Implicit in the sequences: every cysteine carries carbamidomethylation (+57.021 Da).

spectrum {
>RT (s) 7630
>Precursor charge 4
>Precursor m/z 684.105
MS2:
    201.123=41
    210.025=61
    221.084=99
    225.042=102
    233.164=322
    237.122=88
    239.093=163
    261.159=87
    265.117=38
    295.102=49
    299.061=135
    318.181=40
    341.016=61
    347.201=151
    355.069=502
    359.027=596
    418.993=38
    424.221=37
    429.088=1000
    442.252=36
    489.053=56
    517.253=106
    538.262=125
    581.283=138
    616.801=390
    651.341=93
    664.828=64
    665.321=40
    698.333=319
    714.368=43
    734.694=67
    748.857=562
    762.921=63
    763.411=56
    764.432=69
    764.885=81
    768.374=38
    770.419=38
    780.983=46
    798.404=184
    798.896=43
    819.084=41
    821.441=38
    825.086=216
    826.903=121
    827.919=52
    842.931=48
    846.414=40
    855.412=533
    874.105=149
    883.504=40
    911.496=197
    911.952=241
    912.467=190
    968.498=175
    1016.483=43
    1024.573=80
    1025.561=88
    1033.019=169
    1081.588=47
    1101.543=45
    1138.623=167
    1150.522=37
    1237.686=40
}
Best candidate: LFGLTHELLGGVTYAQGETRQDTAR
Est. probability: 0.99
PTMs: none; Formula: C119H189N35O39; Intensity explained: 55%; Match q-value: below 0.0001; Protein's organism: Pseudomonas aeruginosa; Precursor neutral mass: 2732.391 Da
Labelled peaks: internal VT at 201.12, a2 at 233.16, internal TY-CO at 237.12, b2 at 261.16, internal TY at 265.12, b3 at 318.18, y3 at 347.20, y7²⁺ at 424.22, y9²⁺ at 517.25, y10²⁺ at 581.28, y11²⁺ at 616.80, y12²⁺ at 698.33, y20³⁺ at 734.69, y13²⁺ at 748.86, y21³⁺ at 768.37, a7 at 770.42, b7 at 798.40, y23³⁺ at 825.09, y15²⁺ at 826.90, y16-H2O²⁺ at 846.41, y16²⁺ at 855.41, y24³⁺ at 874.11, a8 at 883.50, b8 at 911.50, y17²⁺ at 911.95, y18²⁺ at 968.50, y9-NH3 at 1016.48, b9 at 1024.57, y19²⁺ at 1033.02, b10 at 1081.59, y20²⁺ at 1101.54, b11 at 1138.62, b12 at 1237.69

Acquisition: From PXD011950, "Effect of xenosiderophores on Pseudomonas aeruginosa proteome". This one is from Pseudomonas aeruginosa PAO1. Conditions of this sample: strain: PAO1; material: cell lysate; medium: iron-starvation medium. Protease: trypsin. The experiment used Q Exactive as its mass spectrometer.